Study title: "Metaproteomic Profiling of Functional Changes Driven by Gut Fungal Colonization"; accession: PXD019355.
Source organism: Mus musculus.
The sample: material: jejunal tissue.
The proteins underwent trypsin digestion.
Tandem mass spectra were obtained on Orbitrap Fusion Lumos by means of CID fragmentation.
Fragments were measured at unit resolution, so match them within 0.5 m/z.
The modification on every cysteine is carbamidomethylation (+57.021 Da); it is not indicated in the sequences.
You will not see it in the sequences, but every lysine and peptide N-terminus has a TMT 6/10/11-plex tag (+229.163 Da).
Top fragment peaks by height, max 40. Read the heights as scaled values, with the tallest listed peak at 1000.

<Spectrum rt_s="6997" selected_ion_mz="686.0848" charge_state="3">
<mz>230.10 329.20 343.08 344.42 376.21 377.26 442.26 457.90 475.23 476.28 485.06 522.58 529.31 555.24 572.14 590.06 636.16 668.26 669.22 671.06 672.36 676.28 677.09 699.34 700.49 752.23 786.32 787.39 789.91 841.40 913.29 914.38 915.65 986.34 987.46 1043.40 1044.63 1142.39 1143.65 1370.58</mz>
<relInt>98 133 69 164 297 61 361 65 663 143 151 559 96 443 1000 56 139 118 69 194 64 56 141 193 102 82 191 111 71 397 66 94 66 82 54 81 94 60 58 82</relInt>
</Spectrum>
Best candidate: SIVGLSSLGVQVPDVK [99%]
Modified residues: only the fixed ones; Precursor mass error: -1.0 ppm; Matched intensity: 63%; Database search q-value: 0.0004; Observed mass: 2055.233 Da; Specificity: one end was not made by the enzyme; Order taken from the database: S1-V3, G4-L5, S6-L8, Q11-V12, P13-D14
Peaks accounted for:
mz,ion
572.14,b10²⁺
475.23,y2
522.58,b9²⁺
841.40,b15²⁺
376.21,y1
699.34,b5
786.32,y5 or b6
344.42,y4²⁺
476.28,y2 M+1
636.16,y10²⁺ or b11²⁺
700.49,b5 M+1
529.31,b3
914.38,y6
986.34,b8
1043.40,b9
457.90,y6²⁺
377.26,y1 M+1
676.28,b12-H2O²⁺
987.46,b8 M+1